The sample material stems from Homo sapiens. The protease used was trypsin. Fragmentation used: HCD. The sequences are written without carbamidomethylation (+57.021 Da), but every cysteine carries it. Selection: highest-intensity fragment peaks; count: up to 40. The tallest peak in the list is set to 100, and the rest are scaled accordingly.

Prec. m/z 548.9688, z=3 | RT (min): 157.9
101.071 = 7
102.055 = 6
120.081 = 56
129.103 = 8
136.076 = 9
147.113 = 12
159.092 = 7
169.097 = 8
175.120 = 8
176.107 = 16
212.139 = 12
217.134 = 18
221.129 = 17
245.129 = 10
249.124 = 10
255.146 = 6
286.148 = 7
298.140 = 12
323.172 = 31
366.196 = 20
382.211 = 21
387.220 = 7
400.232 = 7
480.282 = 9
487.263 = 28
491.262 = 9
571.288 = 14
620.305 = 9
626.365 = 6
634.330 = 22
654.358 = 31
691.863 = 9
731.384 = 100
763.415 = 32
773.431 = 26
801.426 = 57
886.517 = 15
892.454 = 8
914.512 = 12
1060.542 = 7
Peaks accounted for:
102.055	a1
120.081	immonium F
175.120	y1
217.134	int PF-CO
245.129	int PF
255.146	y2-NH3
286.148	b2
366.196	y7 2+
400.232	y4
487.263	y5
626.365	a6
634.330	y6
654.358	b6
731.384	y7
773.431	a7
801.426	b7
886.517	a8
914.512	b8
Ranked matches:
1) ERSPLAFIPFSAGPR (confidence 0.99)
Modified residues: none; Elemental formula: C76H117N21O20; Calculated mass: 1643.8784 Da; Error: +3.8 ppm; Neutral mass: 1643.885 Da; Order taken from the database: E1-R2, S3-A6, A12-P14